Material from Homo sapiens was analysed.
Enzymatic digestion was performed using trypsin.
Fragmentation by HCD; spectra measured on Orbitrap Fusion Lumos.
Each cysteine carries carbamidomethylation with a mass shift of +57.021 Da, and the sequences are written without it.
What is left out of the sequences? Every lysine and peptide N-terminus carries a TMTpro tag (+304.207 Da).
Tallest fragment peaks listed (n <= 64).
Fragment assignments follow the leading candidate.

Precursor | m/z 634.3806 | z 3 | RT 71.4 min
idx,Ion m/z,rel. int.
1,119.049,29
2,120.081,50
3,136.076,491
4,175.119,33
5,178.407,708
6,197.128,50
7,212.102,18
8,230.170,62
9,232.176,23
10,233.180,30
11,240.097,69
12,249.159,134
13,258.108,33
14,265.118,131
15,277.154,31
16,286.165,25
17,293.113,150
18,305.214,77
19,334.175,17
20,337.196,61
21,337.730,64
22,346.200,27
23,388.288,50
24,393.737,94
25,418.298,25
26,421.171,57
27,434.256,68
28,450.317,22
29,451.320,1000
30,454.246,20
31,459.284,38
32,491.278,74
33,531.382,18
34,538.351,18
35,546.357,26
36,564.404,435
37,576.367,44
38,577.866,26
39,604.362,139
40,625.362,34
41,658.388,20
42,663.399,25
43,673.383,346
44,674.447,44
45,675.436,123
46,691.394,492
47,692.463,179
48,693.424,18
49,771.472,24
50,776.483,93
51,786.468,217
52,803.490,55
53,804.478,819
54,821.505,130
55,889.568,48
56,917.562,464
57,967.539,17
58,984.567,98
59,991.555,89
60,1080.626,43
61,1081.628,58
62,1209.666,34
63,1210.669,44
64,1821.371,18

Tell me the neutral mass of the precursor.
(m/z − 1.00728) × 3 = 1900.120 Da.

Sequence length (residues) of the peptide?
11 residues long.

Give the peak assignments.
451.320 (y1); 804.478 (b5); 691.394 (b4); 136.076 (imm. Y); 917.562 (b6); 564.404 (y2); 673.383 (b4-H2O); 786.468 (b5-H2O); 692.463 (y3); 293.113 (int. YE); 604.362 (b3); 249.159 (int. IY-CO); 265.118 (int. YE-CO); 821.505 (y4); 675.436 (y3-NH3); 984.567 (y5); 776.483 (a5); 305.214 (whole tag); 491.278 (b2); 240.097 (int. EQ-H2O); 434.256 (b1); 1081.628 (b7 isotope); 421.171 (int. YEQ); 803.490 (y4-H2O); 889.568 (a6); 674.447 (y3-H2O); 1210.669 (b8 isotope); 576.367 (a3); 1080.626 (b7); 1209.666 (b8); 258.108 (int. EQ); 277.154 (int. IY); 663.399 (a4); 967.539 (y5-NH3)

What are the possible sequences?
1. EGLSLIYEQLK (firm, 99%)

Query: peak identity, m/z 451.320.
For m/z 451.320, the assignment is y1: the last residue (K), charge 1+.

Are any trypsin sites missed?
It has none.

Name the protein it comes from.
Regulator of nonsense transcripts 2 (UPF2, Q9HAU5), residues 282 to 292.

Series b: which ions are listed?
b1, b2, b3, b4, b5, b6, b7 and b8.